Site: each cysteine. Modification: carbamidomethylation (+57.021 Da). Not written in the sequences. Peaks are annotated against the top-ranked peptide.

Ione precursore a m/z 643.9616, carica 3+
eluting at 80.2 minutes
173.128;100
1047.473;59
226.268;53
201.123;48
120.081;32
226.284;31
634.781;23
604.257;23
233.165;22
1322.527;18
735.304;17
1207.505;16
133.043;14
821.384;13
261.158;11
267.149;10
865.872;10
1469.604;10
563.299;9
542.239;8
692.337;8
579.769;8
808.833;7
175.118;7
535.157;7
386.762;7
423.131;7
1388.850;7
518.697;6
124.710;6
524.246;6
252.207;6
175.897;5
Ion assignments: 173.128 -> a2 | 1047.473 -> y8 | 201.123 -> b2 | 120.081 -> immonium F | 604.257 -> y9++ | 233.165 -> internal LF-CO | 1322.527 -> y10 | 735.304 -> y11++ | 1207.505 -> y9 | 133.043 -> immonium C(cam) | 821.384 -> y6 | 261.158 -> internal LF | 1469.604 -> y11 | 563.299 -> y4 | 692.337 -> y5 | 808.833 -> y12++ | 175.118 -> y1 | 423.131 -> internal FDC | 524.246 -> y8++
Sequence: TVLFFDCPEEEMEKR
Confidence: 99%
Mods: only the fixed ones; Molecular formula: C84H128N20O28S2; Calculated monoisotopic mass: 1928.8648 Da; Precursor mass error: -1.0 ppm; Explained intensity: 69%; Cleavages seen: 10 of 14; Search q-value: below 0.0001; Order not fixed by the main ion series: T1-V2, P8-E9, M12-K14

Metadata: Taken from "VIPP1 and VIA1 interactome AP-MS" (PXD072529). Species in the dataset: Synechocystis sp. PCC 6803 and Chlamydomonas reinhardtii. Experimental condition: extract: co-immunoprecipitation eluate, in-gel trypsin digest. The proteins were cleaved with trypsin. The method of fragmentation was HCD.